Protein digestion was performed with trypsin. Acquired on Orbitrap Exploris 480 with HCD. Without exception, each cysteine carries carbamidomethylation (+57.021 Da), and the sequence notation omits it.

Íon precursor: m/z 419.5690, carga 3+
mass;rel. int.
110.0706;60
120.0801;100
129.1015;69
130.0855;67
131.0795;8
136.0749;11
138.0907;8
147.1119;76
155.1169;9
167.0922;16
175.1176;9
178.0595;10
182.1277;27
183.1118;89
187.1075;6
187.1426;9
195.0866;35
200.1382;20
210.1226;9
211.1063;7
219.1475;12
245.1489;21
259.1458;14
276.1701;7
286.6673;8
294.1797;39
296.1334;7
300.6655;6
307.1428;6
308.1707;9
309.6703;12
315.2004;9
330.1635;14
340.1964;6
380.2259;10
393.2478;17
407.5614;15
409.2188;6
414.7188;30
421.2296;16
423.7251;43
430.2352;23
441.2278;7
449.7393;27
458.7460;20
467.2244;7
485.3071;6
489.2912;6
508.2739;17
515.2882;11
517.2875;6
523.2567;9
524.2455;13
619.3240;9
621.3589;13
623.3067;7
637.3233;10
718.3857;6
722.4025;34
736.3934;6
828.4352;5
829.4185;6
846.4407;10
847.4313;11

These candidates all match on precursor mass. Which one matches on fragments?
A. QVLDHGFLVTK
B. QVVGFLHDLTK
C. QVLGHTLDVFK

QVLGHTLDVFK, option C. Count of matched b and y ions: 3 for A, 2 for B and 9 for C.

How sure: 0.99
Fragment annotation: {"120.0801": "Imm-F", "147.1119": "y1", "129.1015": "y1-H2O", "130.0855": "y1-NH3", "110.0706": "Imm-H", "423.7251": "b8-H2O++", "294.1797": "y2", "195.0866": "internal GH", "722.4025": "y6", "449.7393": "y8-H2O++", "430.2352": "y7++", "458.7460": "y8++", "200.1382": "a2", "393.2478": "y3", "508.2739": "y4", "167.0922": "internal GH-CO", "421.2296": "y7-H2O++", "259.1458": "b5-H2O++", "330.1635": "internal TLD", "621.3589": "y5", "309.6703": "b6-H2O++", "515.2882": "y9++", "847.4313": "b8-NH3", "846.4407": "b8-H2O", "380.2259": "b4-H2O", "308.1707": "internal LGH", "210.1226": "b2-H2O", "296.1334": "internal GHT", "276.1701": "y2-H2O", "211.1063": "b2-NH3", "467.2244": "internal HTLD", "409.2188": "internal LGHT", "517.2875": "b5-H2O"}